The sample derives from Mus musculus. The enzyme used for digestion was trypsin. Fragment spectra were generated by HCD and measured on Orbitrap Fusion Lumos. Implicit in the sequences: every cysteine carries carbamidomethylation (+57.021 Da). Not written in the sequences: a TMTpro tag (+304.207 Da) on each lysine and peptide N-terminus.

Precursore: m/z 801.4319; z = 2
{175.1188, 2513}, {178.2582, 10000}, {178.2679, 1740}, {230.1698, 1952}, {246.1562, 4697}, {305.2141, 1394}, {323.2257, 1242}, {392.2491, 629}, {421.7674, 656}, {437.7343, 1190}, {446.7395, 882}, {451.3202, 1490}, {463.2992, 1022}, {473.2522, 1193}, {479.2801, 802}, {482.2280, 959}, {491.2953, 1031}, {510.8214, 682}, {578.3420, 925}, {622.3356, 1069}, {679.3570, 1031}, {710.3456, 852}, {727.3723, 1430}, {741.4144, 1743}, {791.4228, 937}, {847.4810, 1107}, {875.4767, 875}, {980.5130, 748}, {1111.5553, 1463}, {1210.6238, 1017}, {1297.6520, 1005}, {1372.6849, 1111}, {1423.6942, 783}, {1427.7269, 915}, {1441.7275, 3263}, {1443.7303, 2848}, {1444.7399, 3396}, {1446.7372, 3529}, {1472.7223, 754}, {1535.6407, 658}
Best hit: WMGPVPPTAN(deam)AR
Certainty: 90%
Monoisotopic mass: 1600.8356 Da
Precursor mass error: +8.5 ppm
Share of listed intensity explained: 32%
Bond coverage: 6 of 11
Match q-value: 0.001
Neutral mass: 1600.849 Da
Order not fixed by the main ion series: P4-V5, P6-N10
Ions assigned: 175.1188 -> y1; 246.1562 -> y2; 727.3723 -> y7; 980.5130 -> y10; 1111.5553 -> y11; 491.2953 -> b1; 622.3356 -> b2; 679.3570 -> b3; 875.4767 -> b5; 1427.7269 -> b11; 710.3456 -> y7-NH3; 463.2992 -> a1; 847.4810 -> a5; 482.2280 -> int. PPTAN(deam); 305.2141 -> cleaved tag